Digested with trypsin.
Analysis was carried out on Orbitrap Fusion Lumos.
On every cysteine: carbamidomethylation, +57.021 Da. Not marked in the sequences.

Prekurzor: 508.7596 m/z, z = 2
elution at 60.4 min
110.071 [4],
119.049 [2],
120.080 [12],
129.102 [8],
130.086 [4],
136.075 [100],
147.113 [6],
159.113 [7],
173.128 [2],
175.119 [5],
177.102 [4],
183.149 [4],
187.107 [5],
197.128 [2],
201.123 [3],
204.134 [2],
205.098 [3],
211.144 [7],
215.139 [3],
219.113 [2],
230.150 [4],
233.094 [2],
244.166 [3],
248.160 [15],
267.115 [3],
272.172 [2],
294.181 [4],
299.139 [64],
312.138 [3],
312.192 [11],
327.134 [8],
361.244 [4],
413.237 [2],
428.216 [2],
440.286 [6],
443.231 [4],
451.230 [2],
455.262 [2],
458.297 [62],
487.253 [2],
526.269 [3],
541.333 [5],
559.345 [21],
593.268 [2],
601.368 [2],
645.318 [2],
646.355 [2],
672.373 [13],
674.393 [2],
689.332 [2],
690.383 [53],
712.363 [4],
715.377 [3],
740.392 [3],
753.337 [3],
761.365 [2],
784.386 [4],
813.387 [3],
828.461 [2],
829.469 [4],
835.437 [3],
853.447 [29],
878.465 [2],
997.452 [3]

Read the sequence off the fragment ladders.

Precursor record: m/z 508.7596 | charge 2+ | neutral mass 1015.505 Da.

y ions read from the C-terminal end; the starting point is water plus a proton (19.018):
y1 147.113: +128.095 = K
y2 248.160: +101.047 = T
y3 361.244: +113.084 = L/I
y4 458.297: +97.053 = P
y5 559.345: +101.048 = T
y6 690.383: +131.038 = M
y7 853.447: +163.064 = Y
Last y ion to whole peptide (MH+): 163.06 = Y

The peptide that matches is YYMTPLTK, with a calculated mass of 1015.505 Da. These steps cannot tell L from I.

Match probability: 99%
Annotated peaks: y1-H2O = 129.102 | y1-NH3 = 130.086 | imm(Y) = 136.075 | y1 = 147.113 | int(PL-CO) = 183.149 | int(LT-H2O) = 197.128 | int(MT-CO) = 205.098 | int(PL) = 211.144 | int(LT) = 215.139 | y2-H2O = 230.150 | int(MT) = 233.094 | y2 = 248.160 | int(TPL-H2O) = 294.181 | a2 = 299.139 | int(TPL) = 312.192 | b2 = 327.134 | y3 = 361.244 | int(TPLT) = 413.237 | y4-H2O = 440.286 | int(MTPL) = 443.231 | y4 = 458.297 | y5-H2O = 541.333 | y5 = 559.345 | y6-H2O = 672.373 | y6 = 690.383 | y7-H2O = 835.437 | y7 = 853.447